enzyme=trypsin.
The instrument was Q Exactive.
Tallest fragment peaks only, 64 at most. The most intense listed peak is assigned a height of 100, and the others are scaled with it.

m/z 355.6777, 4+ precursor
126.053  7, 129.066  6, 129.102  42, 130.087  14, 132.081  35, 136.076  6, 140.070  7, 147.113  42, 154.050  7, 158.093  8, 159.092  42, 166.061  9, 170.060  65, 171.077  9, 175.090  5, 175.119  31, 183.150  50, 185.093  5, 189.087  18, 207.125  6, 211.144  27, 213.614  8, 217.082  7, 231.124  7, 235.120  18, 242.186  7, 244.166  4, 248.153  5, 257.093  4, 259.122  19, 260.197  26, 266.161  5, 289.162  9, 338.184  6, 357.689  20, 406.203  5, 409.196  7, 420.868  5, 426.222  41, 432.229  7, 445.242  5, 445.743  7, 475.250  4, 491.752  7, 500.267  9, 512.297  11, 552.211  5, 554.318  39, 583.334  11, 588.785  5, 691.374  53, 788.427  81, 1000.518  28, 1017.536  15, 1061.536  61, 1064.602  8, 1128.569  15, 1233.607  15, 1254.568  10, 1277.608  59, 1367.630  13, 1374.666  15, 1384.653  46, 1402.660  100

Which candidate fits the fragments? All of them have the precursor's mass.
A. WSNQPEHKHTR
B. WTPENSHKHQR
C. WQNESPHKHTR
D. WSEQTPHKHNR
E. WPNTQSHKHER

D
How many b and y ions does each candidate match? 2 for A, 2 for B, 2 for C, 10 for D and 2 for E.

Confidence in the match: 99%
What each peak is: 158.093 [y1-NH3] | 159.092 [immonium W] | 175.119 [y1] | 213.614 [y3++] | 289.162 [y2] | 409.196 [y3-NH3] | 426.222 [y3] | 445.242 [y7++] | 500.267 [y8-H2O++] | 554.318 [y4] | 691.374 [y5] | 788.427 [y6] | 1017.536 [y8] | 1128.569 [y9-H2O] | 1233.607 [y10]